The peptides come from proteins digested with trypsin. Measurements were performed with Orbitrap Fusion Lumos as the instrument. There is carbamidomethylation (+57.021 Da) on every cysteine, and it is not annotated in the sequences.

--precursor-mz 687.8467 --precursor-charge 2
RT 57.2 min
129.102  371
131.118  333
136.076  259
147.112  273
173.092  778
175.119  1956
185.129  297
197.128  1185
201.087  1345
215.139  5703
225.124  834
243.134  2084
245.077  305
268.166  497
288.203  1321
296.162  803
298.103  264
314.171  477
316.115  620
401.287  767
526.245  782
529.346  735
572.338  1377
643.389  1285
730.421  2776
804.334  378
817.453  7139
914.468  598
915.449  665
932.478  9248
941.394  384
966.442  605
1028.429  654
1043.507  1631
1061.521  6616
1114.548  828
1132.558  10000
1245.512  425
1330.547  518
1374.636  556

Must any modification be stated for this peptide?
No, there is none to report.

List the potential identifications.
ELAEDSSNQILR
Posterior probability: 99%

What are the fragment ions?
173.092 → AE-CO internal
175.119 → y1
185.129 → LA internal
201.087 → AE internal
215.139 → a2
225.124 → b2-H2O
243.134 → b2
245.077 → ED internal
288.203 → y2
296.162 → b3-H2O
298.103 → AED-H2O internal
314.171 → b3
316.115 → AED internal
401.287 → y3
529.346 → y4
643.389 → y5
730.421 → y6
817.453 → y7
914.468 → y8-H2O
915.449 → y8-NH3
932.478 → y8
1043.507 → y9-H2O
1061.521 → y9
1114.548 → y10-H2O
1132.558 → y10

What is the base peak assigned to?
Peak m/z 1132.558 -> y10: the last 10 residues (AEDSSNQILR), charge 1+.